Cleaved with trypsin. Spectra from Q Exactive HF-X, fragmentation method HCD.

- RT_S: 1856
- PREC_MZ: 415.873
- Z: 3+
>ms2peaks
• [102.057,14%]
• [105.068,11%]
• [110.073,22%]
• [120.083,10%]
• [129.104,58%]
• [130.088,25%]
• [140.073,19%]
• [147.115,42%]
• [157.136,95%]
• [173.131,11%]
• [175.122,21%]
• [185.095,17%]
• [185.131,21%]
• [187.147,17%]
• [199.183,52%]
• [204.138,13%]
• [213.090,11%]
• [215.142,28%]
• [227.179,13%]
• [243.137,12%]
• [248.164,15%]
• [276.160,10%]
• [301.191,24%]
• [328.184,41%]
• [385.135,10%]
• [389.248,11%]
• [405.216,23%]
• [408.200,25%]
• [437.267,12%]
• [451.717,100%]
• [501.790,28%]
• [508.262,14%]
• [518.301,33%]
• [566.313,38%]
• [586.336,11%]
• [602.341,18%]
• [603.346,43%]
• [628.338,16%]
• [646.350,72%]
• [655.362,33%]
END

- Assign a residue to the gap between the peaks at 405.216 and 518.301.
  The distance between the peaks is 113.085, which fits the residue mass of leucine or isoleucine (L/I), 113.084.

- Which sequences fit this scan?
  ETISC[Carbamidomethyl]HLTER - near certain, 99%

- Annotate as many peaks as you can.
  y(1) = 175.12; y(3) = 405.22; y(4) = 518.30; y(5) = 655.36; y(5)^2 = 328.18; y(6)^2 = 408.20; y(7)^2 = 451.72; y(8)^2 = 508.26; b(2)-H2O = 213.09; a(1) = 102.06; SC[Carbamidomethyl]H internal = 385.14; Imm-H = 110.07